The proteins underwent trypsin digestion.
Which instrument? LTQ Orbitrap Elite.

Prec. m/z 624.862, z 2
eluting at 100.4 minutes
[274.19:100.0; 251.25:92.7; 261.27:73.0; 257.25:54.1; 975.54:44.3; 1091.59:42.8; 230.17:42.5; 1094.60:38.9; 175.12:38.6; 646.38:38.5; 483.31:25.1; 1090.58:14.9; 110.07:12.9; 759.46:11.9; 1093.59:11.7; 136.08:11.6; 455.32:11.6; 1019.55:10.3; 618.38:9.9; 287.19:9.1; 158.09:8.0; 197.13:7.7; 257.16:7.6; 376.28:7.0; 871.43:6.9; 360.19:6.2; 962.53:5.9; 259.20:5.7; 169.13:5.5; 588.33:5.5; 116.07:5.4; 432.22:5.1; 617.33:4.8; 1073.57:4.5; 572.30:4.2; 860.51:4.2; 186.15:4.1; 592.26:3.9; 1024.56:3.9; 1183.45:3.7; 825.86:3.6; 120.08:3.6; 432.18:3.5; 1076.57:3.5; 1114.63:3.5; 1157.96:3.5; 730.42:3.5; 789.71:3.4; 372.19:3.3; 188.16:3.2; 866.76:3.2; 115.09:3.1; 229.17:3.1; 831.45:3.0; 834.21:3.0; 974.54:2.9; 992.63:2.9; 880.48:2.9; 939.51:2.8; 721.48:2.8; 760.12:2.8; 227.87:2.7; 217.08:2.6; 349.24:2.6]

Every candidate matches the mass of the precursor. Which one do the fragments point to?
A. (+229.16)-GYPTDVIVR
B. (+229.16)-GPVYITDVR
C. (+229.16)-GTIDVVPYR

Choice B ((+229.16)-GPVYITDVR). Matched b and y ions stand at 5 for A, 9 for B and 3 for C.

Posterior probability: 99%
Ions assigned:
- 175.12: y1
- 274.19: y2
- 962.53: y8
- 287.19: b1
- 483.31: b3
- 646.38: b4
- 759.46: b5
- 860.51: b6
- 975.54: b7
- 158.09: y1-NH3
- 257.16: y2-NH3
- 372.19: y3-NH3
- 259.20: a1
- 455.32: a3
- 360.19: int(PVY)
- 136.08: imm(Y)
- 230.17: tag ion